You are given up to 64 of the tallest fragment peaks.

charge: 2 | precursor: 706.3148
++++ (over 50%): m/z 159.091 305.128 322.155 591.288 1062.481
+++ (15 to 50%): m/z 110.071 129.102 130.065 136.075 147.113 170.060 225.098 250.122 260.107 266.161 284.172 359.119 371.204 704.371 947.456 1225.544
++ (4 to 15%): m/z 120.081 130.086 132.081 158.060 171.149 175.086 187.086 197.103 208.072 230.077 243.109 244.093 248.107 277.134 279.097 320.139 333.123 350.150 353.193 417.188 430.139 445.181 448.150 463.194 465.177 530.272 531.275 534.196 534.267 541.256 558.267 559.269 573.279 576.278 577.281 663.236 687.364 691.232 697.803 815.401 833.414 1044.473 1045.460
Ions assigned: y1+ (147.113); y2+ (284.172); y3+ (371.204); y4+ (534.267); y5+ (591.288); y6+ (704.371); y7+ (833.414); y8+ (947.456); y9+ (1062.481); y10+ (1225.544); b2+ (350.150); b3+ (465.177); y1-H2O+ (129.102); y1-NH3+ (130.086); y2-H2O+ (266.161); y3-H2O+ (353.193); y5-H2O+ (573.279); y7-H2O+ (815.401); y9-H2O+ (1044.473); y9-NH3+ (1045.460); b5-NH3+ (691.232); a2+ (322.155); prec-NH3++ (697.803); SH-CO internal (197.103); SH internal (225.098); DN internal (230.077); NE internal (244.093); YD internal (279.097); DNE internal (359.119); GYSH internal (445.181); imm H (110.071); imm Y (136.075); imm W (159.091)
Top hit: WYDNEIGYSHK 99%
Modifications: none
Chemical formula: C65H86N16O20
Calculated monoisotopic mass: 1410.6204 Da
Backbone bonds with an ion: 10 of 10
Measured neutral mass: 1410.615 Da
Cleavage: one end was not made by the enzyme

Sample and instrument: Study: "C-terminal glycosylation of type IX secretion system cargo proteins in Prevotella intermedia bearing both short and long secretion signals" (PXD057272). This one is from Prevotella intermedia ATCC 25611 = DSM 20706. The study characterises C-terminal glycosylation and signal cleavage of type IX secretion system cargo proteins in Prevotella intermedia, which carry short or long C-terminal signal domains. Membrane and outer membrane vesicle fractions were partially deglycosylated, separated by SDS-PAGE into gel segments and analysed by LC-MS/MS; culture fluid proteins below 10 kDa were analysed to locate cleavage sites. Conditions of this sample: strain: ATCC 25611; medium: brain-heart infusion and tryptic soy broth with hemin, vitamin K and cysteine; time: 24 h growth. The sample was digested using trypsin. MS used: Orbitrap Fusion Lumos.